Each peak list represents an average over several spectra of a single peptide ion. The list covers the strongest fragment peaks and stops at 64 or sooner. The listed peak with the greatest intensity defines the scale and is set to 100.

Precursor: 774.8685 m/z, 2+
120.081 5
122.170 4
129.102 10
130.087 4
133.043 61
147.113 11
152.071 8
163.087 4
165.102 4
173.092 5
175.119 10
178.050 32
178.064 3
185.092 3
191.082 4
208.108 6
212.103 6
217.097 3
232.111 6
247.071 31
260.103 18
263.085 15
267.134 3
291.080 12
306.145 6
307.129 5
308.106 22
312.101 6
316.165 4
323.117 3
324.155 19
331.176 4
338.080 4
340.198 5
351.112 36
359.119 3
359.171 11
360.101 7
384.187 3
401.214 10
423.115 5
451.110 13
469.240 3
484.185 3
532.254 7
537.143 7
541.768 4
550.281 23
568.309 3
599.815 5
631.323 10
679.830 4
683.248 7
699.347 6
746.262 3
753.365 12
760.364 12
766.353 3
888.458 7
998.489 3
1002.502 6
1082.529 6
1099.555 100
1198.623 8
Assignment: (+43.01)-FC(+57.02)VPNKEVMPER
Match confidence: secure, 99%
Mods: carbamylation on the N-terminus and carbamidomethylation on C2
Monoisotopic mass: 1547.7225 Da
Matched intensity: 56%
Cleavages seen: 10 of 11
From protein: S-ribosylhomocysteine lyase (luxS, P45578)
Position in protein: 40-51
Order not fixed by the main ion series: P10-E11
Fragment annotation: 120.081 [immonium F], 133.043 [immonium C(cam)], 163.087 [a1], 175.119 [y1], 191.082 [b1], 212.103 [PN internal], 232.111 [C(+57.02)V-CO internal], 260.103 [C(+57.02)V internal], 323.117 [a2], 340.198 [PNK internal], 351.112 [b2], 384.187 [y3-NH3], 401.214 [y3], 469.240 [PNKE internal], 532.254 [y4], 541.768 [y9-NH3²⁺], 550.281 [y9²⁺], 568.309 [PNKEV internal], 599.815 [y10²⁺], 631.323 [y5], 679.830 [y11²⁺], 699.347 [PNKEVM internal], 760.364 [y6], 766.353 [p-NH3²⁺], 888.458 [y7], 1002.502 [y8], 1082.529 [y9-NH3], 1099.555 [y9], 1198.623 [y10]

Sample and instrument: In terms of species, the sample is from Escherichia coli. The peptide ions were fragmented by HCD.